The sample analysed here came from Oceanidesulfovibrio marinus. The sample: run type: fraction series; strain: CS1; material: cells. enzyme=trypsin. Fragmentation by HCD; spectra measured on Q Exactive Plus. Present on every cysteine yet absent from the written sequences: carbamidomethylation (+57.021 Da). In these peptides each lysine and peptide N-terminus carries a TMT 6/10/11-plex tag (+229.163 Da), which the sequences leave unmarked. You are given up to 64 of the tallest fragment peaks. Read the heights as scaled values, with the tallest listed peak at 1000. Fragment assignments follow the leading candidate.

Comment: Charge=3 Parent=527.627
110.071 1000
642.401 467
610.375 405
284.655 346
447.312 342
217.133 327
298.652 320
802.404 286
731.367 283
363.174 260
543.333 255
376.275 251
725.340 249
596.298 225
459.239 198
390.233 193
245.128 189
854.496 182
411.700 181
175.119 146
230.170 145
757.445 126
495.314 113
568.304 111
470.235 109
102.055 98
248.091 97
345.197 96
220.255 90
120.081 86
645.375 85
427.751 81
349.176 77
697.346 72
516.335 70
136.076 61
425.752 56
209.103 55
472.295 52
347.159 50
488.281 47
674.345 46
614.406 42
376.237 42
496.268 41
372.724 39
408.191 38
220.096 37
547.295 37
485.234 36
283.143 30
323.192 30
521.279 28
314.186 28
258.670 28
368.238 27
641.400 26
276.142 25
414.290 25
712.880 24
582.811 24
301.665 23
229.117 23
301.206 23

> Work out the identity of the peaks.
110.071: H immonium, 642.401: b(4), 802.404: y(8), 731.367: y(7), 543.333: b(3), 390.233: b(5)^2, 175.119: y(1), 230.170: tag ion, 470.235: y(9)^2, 102.055: E immonium, 425.752: b(6)^2, 472.295: b(2), 488.281: y(4), 674.345: y(6), 614.406: a(4), 547.295: b(9)^2, 582.811: b(10)^2

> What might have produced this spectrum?
ELAVHAGGEALER
Estimated confidence: confident

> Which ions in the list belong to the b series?
b2, b3, b4, b5, b6, b9 and b10.